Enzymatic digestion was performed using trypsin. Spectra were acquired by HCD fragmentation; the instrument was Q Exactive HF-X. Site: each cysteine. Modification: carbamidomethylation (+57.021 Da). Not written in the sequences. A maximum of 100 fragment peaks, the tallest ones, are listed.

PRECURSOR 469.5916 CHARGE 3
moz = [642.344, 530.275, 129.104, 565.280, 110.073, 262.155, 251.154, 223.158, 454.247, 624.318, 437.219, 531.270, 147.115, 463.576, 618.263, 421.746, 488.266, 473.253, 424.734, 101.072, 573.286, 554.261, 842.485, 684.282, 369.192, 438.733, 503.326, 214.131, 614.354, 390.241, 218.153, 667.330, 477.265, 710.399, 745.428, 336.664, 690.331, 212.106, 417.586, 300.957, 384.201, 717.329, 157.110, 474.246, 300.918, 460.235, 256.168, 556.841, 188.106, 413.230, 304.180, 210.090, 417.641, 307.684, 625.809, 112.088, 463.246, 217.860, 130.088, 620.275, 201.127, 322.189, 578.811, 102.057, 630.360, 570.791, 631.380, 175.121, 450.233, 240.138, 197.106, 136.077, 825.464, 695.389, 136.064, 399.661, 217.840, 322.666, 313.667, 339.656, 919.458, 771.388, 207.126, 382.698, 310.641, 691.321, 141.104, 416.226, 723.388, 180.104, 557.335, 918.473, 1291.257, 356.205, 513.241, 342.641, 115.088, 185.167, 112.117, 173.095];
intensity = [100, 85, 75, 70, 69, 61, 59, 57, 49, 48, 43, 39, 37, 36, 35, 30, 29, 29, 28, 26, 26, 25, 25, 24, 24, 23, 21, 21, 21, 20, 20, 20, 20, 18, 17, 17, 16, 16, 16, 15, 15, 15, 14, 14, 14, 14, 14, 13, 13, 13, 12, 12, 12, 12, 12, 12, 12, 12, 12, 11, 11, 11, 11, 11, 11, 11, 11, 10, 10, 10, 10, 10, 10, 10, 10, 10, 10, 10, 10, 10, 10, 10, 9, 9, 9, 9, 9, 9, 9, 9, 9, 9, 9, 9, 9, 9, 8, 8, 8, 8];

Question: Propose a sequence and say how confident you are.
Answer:
1. HIADQPNQIKDK, secure

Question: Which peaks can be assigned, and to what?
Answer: imm(Q) = 101.07, imm(H) = 110.07, y1-H2O = 129.10, y1-NH3 = 130.09, y1 = 147.12, a2 = 223.16, b2 = 251.15, b3-H2O = 304.18, y5-NH3++ = 307.68, b3 = 322.19, b6-H2O++ = 322.67, y3 = 390.24, y7-NH3++ = 413.23, y7++ = 421.75, b4 = 437.22, y8-NH3++ = 477.27, y4 = 503.33, b5 = 565.28, y10++ = 578.81, y5-NH3 = 614.35, y5 = 631.38, y6 = 745.43, y7-NH3 = 825.46, y7 = 842.49

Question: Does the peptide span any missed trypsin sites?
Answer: Yes: after K10 (1 in all).